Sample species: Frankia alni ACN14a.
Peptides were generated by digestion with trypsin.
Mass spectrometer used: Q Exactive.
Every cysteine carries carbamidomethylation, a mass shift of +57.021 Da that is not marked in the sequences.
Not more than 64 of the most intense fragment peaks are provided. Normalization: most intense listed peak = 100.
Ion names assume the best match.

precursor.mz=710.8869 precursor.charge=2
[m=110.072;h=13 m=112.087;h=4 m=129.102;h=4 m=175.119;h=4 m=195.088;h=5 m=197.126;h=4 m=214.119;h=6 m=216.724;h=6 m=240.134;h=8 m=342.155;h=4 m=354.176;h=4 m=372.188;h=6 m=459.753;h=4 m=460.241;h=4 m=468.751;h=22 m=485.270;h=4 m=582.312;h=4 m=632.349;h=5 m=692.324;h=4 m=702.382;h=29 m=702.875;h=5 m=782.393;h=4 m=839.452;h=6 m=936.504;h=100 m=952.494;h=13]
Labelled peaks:
- imm(H), 110.072
- imm(R-NH3), 112.087
- y1, 175.119
- int(HG), 195.088
- int(VN), 214.119
- b3-H2O, 240.134
- b4-H2O, 354.176
- b4, 372.188
- y9-H2O++, 459.753
- y9-NH3++, 460.241
- y9++, 468.751
- b5, 485.270
- y11++, 582.312
- y7, 702.382
- y8, 839.452
- y9, 936.504
Proposed peptides:
  GTVNLPHGTGKSPR (90%)
Modified residues: none
Precursor error: +0.7 ppm
Matched intensity: 82%
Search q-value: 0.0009
Protein match: Large ribosomal subunit protein uL1 (rplA, Q0RRT5)
Residues: 60-73
Taxon: Frankia alni
Order taken from the database: G1-V3, G8-P13